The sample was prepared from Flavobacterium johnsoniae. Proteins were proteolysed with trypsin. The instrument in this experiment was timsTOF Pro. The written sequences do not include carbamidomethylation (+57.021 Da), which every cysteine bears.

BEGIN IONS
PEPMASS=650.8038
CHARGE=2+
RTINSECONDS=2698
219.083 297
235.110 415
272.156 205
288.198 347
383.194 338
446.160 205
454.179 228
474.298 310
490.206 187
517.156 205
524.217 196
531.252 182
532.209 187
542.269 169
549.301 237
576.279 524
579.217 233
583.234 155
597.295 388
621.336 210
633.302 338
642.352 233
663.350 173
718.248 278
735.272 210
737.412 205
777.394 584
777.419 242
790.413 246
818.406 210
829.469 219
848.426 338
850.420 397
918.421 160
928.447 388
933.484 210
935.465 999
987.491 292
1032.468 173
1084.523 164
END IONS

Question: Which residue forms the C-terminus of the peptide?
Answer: Lysine (K)

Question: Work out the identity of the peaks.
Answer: 219.083 b2, 524.217 b5, 549.301 y5, 576.279 y11-18^2+, 663.350 y6, 735.272 b7-17, 777.394 y7, 848.426 y8, 918.421 y9-17, 935.465 y9

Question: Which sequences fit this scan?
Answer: MSFSANNMTVAK
Certainty: confident

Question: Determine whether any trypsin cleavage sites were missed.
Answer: Zero missed sites.

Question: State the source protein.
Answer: Uncharacterized protein (SAMN05444388_1222, A0A1M5W0X4), residues 47 to 58.